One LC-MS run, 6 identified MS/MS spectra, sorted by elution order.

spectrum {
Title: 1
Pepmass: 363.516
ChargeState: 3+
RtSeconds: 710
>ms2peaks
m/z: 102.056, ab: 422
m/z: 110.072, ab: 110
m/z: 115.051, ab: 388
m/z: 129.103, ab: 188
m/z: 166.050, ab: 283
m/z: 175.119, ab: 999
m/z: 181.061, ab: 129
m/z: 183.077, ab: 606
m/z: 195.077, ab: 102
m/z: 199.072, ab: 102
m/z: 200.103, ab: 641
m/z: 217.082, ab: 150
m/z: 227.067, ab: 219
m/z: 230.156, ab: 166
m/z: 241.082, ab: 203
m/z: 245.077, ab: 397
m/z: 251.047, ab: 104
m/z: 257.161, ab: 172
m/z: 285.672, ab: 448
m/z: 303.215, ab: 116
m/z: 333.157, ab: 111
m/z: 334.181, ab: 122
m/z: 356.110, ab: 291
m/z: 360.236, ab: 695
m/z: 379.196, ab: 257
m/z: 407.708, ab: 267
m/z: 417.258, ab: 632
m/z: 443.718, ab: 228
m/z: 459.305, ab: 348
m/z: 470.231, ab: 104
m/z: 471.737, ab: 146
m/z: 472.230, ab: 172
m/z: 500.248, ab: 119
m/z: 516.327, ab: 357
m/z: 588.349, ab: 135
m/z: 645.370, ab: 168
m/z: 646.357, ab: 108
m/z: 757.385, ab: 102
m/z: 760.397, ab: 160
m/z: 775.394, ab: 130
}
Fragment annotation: 175.119 y1 | 417.258 y2 | 516.327 y3 | 645.370 y4 | 760.397 y5 | 200.103 b2 | 500.248 y7-18(2+) | 183.077 b2-17 | 102.056 imm(E)
Proposed sequence: AQEDEVK[GG]R, almost certain, 99%
Bond coverage: 6 of 7
Organism: Homo sapiens
Measured neutral mass: 1087.526 Da

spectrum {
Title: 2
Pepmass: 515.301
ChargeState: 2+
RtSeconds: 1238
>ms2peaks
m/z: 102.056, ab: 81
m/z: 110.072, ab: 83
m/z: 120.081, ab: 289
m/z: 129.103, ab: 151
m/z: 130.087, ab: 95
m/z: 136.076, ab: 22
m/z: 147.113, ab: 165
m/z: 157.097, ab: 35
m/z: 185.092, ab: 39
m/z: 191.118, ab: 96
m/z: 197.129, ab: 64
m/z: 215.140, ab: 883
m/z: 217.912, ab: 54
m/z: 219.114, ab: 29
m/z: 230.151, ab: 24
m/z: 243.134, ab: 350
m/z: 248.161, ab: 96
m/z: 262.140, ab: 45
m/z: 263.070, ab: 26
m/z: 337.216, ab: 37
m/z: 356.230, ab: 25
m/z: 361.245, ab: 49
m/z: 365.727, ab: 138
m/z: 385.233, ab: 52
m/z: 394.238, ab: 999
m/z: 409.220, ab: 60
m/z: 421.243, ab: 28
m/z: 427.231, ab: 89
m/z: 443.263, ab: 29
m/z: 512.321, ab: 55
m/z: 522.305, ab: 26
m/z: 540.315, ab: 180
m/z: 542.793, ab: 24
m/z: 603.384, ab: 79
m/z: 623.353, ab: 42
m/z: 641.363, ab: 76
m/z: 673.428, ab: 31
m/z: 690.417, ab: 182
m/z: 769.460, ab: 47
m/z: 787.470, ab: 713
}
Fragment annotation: 147.113 y1 | 248.161 y2 | 361.245 y3 | 603.384 y4 | 690.417 y5 | 787.470 y6 | 394.238 y6(2+) | 243.134 b2 | 129.103 y1-18 | 130.087 y1-17 | 230.151 y2-18 | 769.460 y6-18 | 385.233 y6-18(2+) | 215.140 a2 | 157.097 int(PS-28) | 185.092 int(PS) | 356.230 int(K[GG]I) | 409.220 int(PSK[GG]-18) | 427.231 int(PSK[GG]) | 443.263 int(SK[GG]I) | 540.315 int(PSK[GG]I) | 641.363 int(PSK[GG]IT) | 102.056 imm(E)
Proposed sequence: LEPSK[GG]ITK, almost certain, 99%
Bond coverage: 6 of 7
Organism: Homo sapiens
Measured neutral mass: 1028.587 Da

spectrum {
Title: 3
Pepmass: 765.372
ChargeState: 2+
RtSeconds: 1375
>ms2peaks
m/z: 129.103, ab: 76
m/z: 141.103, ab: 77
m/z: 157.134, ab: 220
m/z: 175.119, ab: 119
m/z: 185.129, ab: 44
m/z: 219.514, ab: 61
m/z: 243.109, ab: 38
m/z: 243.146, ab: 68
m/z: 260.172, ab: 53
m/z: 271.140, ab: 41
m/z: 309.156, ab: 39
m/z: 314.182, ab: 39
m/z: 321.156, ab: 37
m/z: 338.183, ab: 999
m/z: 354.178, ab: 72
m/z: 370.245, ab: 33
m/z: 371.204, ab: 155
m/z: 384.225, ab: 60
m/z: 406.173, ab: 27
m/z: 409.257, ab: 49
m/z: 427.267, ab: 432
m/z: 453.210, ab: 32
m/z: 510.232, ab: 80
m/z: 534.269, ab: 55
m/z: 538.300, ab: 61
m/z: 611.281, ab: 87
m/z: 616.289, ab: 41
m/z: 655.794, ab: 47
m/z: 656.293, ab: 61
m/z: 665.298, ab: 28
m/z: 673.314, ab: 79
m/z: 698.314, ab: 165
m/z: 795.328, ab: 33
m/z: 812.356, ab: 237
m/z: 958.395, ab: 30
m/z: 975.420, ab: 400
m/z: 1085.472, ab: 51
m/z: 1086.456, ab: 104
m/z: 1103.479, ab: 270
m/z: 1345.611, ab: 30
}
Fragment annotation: 175.119 y1 | 338.183 y2 | 453.210 y3 | 510.232 y4 | 611.281 y5 | 698.314 y6 | 812.356 y7 | 975.420 y8 | 1103.479 y9 | 1345.611 y10 | 673.314 y10(2+) | 185.129 b2 | 427.267 b3 | 321.156 y2-17 | 795.328 y7-17 | 958.395 y8-17 | 1085.472 y9-18 | 1086.456 y9-17 | 409.257 b3-18 | 538.300 b4-17 | 157.134 a2 | 371.204 int(K[GG]Q) | 406.173 int(QYN) | 534.269 int(K[GG]QY)
Proposed sequence: ALK[GG]QYNSTGDYR, almost certain, 99%
Bond coverage: 10 of 11
Organism: Homo sapiens
Measured neutral mass: 1528.729 Da

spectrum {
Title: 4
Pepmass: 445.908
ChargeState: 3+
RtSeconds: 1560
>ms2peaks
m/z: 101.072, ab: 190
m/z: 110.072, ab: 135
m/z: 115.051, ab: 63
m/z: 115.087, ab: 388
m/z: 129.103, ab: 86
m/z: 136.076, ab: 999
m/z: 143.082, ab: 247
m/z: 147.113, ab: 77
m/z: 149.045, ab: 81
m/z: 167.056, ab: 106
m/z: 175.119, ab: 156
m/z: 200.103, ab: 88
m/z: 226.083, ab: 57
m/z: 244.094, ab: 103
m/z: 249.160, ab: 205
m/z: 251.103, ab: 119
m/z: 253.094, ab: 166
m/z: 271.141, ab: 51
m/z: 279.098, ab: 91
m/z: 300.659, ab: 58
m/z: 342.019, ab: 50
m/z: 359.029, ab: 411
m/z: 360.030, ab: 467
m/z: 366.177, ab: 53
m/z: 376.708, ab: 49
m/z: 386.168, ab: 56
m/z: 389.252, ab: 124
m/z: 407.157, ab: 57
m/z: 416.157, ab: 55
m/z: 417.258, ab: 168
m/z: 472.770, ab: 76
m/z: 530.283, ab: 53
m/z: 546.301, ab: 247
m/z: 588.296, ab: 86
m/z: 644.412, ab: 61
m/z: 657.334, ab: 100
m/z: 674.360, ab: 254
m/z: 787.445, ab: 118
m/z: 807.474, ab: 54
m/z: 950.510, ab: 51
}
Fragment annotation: 147.113 y1 | 389.252 y2 | 644.412 y5 | 807.474 y6 | 472.770 y7(2+) | 530.283 y8(2+) | 129.103 y1-18 | 249.160 a2 | 366.177 int(IDH) | 416.157 int(DHY) | 110.072 imm(H) | 136.076 imm(Y)
Proposed sequence: YIDHYAAIK[GG]K, almost certain, 99%
Bond coverage: 6 of 9
Organism: Homo sapiens
Measured neutral mass: 1334.702 Da

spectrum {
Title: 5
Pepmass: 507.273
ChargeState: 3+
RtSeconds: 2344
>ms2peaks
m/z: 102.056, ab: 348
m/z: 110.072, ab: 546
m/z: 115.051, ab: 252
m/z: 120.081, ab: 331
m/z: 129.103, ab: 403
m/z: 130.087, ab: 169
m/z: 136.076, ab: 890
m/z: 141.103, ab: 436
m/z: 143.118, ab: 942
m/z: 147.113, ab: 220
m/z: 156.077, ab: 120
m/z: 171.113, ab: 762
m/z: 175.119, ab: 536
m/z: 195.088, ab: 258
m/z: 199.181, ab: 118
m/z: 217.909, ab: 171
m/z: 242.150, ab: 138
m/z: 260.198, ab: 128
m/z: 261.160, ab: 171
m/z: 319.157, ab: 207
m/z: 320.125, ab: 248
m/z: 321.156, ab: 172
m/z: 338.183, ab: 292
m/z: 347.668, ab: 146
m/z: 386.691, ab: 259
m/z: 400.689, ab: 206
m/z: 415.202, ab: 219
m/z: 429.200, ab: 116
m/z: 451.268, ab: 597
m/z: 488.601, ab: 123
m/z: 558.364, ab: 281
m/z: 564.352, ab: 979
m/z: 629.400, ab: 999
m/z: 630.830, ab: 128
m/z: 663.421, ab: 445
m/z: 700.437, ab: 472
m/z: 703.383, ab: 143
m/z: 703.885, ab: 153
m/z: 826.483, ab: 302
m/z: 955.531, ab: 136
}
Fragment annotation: 175.119 y1 | 338.183 y2 | 451.268 y3 | 564.352 y4 | 663.421 y5 | 826.483 y6 | 955.531 y7 | 347.668 b5(2+) | 429.200 b6(2+) | 321.156 y2-17 | 630.830 y10-17(2+) | 102.056 imm(E) | 110.072 imm(H) | 136.076 imm(Y)
Proposed sequence: K[GG]QGHEYVILYR, almost certain, 99%
Bond coverage: 7 of 10
Organism: Homo sapiens
Measured neutral mass: 1518.797 Da

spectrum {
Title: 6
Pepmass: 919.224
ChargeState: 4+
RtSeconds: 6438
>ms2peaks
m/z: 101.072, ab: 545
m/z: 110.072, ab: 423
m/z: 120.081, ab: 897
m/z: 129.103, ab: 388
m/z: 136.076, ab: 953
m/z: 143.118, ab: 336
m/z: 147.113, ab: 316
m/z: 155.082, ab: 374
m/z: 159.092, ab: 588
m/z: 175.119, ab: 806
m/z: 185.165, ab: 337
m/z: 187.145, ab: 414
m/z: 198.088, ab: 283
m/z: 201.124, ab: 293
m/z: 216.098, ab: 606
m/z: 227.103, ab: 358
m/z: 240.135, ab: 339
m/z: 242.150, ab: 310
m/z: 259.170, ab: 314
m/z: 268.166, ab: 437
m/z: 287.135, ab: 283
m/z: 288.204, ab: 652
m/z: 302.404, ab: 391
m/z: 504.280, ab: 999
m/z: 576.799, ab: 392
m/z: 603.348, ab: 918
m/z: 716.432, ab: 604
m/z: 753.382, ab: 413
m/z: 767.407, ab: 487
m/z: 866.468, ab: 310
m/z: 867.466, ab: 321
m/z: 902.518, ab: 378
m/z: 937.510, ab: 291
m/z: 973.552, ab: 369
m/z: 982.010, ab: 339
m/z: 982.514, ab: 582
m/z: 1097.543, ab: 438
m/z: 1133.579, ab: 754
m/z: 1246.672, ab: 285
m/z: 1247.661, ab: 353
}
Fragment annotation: 175.119 y1 | 288.204 y2 | 504.280 y4 | 603.348 y5 | 716.432 y6 | 902.518 y7 | 973.552 y8 | 1133.579 y9 | 1246.672 y10 | 982.010 y15(2+) | 155.082 b2 | 268.166 b3 | 753.382 b8 | 866.468 b9 | 198.088 int(SQ-18) | 201.124 int(LS) | 216.098 int(SQ) | 227.103 int(PE) | 242.150 int(GAL) | 287.135 int(SQA) | 101.072 imm(Q) | 120.081 imm(F) | 159.092 imm(W) | 867.466 b9 isotope | 982.514 y15(2+) isotope
Proposed sequence: GPLLEDGALSQAVSAGASSPEFTK[GG]LC[Carbamidomethyl]AWLVSELR, highly likely, 90%
Bond coverage: 14 of 33
Organism: Homo sapiens
Measured neutral mass: 3672.867 Da

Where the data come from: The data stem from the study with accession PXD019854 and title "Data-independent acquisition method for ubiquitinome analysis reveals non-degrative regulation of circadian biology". organism=Homo sapiens. Experimental condition: strain: U2OS; material: cells; treatment: MG132 (proteasome inhibitor); dose: 10 µM; time: 4 h; medium: DMEM with 10% fetal bovine serum; extract: diGly (K-ε-GG) antibody enrichment; fraction: pool P2. Proteolysis was carried out with trypsin. Fragment spectra were generated by HCD and measured on Q Exactive.